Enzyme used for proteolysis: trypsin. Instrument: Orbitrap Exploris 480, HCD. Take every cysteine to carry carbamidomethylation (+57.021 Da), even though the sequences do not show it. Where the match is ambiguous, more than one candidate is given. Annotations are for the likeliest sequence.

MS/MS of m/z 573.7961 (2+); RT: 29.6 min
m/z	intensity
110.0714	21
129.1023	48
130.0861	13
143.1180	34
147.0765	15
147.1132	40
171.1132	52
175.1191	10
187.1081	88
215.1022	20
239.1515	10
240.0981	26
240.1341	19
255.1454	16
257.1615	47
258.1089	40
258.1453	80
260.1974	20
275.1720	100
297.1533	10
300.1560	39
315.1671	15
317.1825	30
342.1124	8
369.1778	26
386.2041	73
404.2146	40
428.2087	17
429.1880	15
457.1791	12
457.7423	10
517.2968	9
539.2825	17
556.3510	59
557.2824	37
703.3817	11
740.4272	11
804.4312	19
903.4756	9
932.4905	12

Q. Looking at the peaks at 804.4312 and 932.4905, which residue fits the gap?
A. A residue mass of 128.0586, that of glutamine (Q), matches the observed gap of 128.0593.

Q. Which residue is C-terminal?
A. K (lysine).

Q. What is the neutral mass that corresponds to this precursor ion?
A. 1145.578 Da, calculated as (m/z − 1.00728) × 2.

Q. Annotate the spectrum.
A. 275.1720 y(2) | 187.1081 a(2) | 258.1453 y(2)-NH3 | 556.3510 y(5) | 129.1023 y(1)-H2O | 257.1615 y(2)-H2O | 147.1132 y(1) | 215.1022 b(2) | 804.4312 y(7) | 315.1671 a(3) | 130.0861 y(1)-NH3 | 932.4905 y(8) | 740.4272 y(7)-CH4SO | 703.3817 y(6) | 457.7423 y(8)-H2O++

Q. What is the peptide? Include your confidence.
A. DVQTM(ox)PAIQK
Probability correct: 99%
Other possibilities: none in contention